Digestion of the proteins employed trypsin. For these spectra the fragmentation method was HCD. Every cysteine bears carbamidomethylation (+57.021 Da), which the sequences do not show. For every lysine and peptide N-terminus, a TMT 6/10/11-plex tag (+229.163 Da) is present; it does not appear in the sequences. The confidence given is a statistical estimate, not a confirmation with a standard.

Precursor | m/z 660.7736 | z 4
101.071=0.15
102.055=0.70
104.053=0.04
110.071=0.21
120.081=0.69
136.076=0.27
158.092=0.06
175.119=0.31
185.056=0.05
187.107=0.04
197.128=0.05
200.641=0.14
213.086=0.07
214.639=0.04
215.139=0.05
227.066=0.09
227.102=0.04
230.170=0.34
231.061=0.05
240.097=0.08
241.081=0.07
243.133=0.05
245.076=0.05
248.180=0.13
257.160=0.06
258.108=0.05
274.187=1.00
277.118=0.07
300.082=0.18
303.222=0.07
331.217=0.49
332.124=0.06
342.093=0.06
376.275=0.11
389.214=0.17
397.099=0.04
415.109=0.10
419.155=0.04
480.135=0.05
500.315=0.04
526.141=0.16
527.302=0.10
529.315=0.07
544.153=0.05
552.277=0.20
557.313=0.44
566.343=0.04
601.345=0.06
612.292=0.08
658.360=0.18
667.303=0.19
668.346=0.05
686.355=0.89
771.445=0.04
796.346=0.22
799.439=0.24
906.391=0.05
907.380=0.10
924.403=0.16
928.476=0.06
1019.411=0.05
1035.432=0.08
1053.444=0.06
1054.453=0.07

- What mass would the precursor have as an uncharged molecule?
  That works out to 2639.065 Da: (m/z − 1.00728) × 4.

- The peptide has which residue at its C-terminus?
  Arginine (R).

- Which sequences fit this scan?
  TPEELEDDS(+79.97)DFEQEDYDVR (almost certain)

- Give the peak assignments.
  175.119 [y1], 274.187 [y2], 389.214 [y3], 552.277 [y4], 667.303 [y5], 796.346 [y6], 924.403 [y7], 1053.444 [y8], 331.217 [b1], 557.313 [b3], 686.355 [b4], 799.439 [b5], 928.476 [b6], 158.092 [y1-NH3], 257.160 [y2-NH3], 906.391 [y7-H2O], 907.380 [y7-NH3], 1035.432 [y8-H2O], 668.346 [b4-H2O], 303.222 [a1], 529.315 [a3], 658.360 [a4], 771.445 [a5], 215.139 [int. EL-CO], 227.066 [int. ED-H2O], 227.102 [int. PE], 231.061 [int. DD], 240.097 [int. EQ-H2O], 243.133 [int. EL], 245.076 [int. ED], 258.108 [int. EQ], 277.118 [int. FE], 101.071 [imm. Q], 102.055 [imm. E], 120.081 [imm. F], 136.076 [imm. Y], 230.170 [whole tag], 1054.453 [y8 iso1]

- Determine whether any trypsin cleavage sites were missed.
  There are none.

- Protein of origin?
  Catenin alpha-2 (Ctnna2, Q61301), residues 632 to 650.

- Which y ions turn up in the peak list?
  y1, y2, y3, y4, y5, y6, y7 and y8.

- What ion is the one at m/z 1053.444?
  You are looking at y8 at m/z 1053.444, which corresponds to the last 8 residues (EQEDYDVR), charge 1+.